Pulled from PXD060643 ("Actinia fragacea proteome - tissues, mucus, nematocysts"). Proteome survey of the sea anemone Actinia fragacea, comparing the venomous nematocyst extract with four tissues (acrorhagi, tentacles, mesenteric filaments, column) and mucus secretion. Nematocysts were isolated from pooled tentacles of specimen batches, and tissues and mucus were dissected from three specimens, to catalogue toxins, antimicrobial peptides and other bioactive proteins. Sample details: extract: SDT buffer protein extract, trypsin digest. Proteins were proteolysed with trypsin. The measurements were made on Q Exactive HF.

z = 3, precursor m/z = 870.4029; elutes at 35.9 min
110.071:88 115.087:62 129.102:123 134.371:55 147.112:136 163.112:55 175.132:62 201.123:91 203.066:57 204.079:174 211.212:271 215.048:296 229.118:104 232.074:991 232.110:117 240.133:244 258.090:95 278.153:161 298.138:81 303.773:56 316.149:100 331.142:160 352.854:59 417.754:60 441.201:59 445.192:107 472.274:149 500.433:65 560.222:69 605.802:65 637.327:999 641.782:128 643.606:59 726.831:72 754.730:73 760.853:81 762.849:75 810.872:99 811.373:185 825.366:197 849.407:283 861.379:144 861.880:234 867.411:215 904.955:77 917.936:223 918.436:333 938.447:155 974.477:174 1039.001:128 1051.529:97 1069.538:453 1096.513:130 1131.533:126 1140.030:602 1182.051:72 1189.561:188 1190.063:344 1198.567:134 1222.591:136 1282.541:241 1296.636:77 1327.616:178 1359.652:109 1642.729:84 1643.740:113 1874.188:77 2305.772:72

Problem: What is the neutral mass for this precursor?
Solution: 2608.187 Da [(m/z − 1.00728) × 3].

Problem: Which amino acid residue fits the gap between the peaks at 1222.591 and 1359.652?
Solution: The gap is 137.061, which matches histidine (H), residue mass 137.059.

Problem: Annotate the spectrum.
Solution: 637.327 y5, 849.407 y7 +PD, 1222.591 y11, 1359.652 y12 +H, 810.872 y14^2 +TC[Carbamidomethyl], 867.411 y15^2 +L, 917.936 y16^2 +T, 974.477 y17^2 +L, 1039.001 y18^2 +E, 1096.513 y19^2 +D, 1140.030 y20^2 +S, 1189.561 y21^2 +V, 232.074 b2 +AC[Carbamidomethyl], 331.142 b3 +V, 204.079 a2, 203.066 internal-SD, 445.192 internal-SDEL, 110.071 Imm-H, 811.373 y14^2+i, 918.436 y16^2+i, 1190.063 y21^2+i

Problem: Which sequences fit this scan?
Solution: {"AC[Carbamidomethyl]VSDELTLTC[Carbamidomethyl]HTSGKPDPTTYR": 0.99}

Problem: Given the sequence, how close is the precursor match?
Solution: The m/z calculates to 870.4039, so the error is -1.1 ppm.

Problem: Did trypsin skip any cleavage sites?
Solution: None.